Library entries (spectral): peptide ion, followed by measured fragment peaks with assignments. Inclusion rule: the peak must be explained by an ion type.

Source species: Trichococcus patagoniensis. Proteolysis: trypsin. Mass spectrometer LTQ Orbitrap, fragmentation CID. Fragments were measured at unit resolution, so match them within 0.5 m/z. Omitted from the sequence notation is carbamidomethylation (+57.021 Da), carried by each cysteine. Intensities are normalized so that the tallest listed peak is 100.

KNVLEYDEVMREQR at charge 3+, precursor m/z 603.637
303.10 9 y2
474.20 10 y7²⁺
613.34 7 y9²⁺
678.05 10 y10²⁺
734.33 22 y11²⁺
753.82 13 b12²⁺
784.05 29 y12²⁺
841.21 100 y13²⁺
862.30 4 b7
863.19 1 b7+i
Confidence: 0.99

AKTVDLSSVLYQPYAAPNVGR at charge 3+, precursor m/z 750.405
331.25 57 y3
542.26 58 y5
613.29 100 y6
653.56 87 b12²⁺
810.13 73 b15-H2O²⁺
847.42 22 y8
901.57 10 b9
1014.39 42 b10
1072.50 16 y10
1235.46 11 y11
Confidence: 0.99

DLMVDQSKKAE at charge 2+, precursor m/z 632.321
219.04 6 y2
228.86 25 b2
347.17 10 y3
359.84 26 b3
403.23 7 y7²⁺
452.80 16 y8²⁺
458.85 20 b4
518.39 68 y9²⁺
558.50 34 b10²⁺
562.18 15 y5
574.62 100 y10²⁺
622.94 49 precursor-H2O²⁺
690.21 30 y6
702.09 11 b6
805.25 68 y7
806.26 7 y7+i
886.22 10 y8-H2O
904.14 65 y8
1035.21 26 y9
1045.22 26 b9
Confidence: 0.99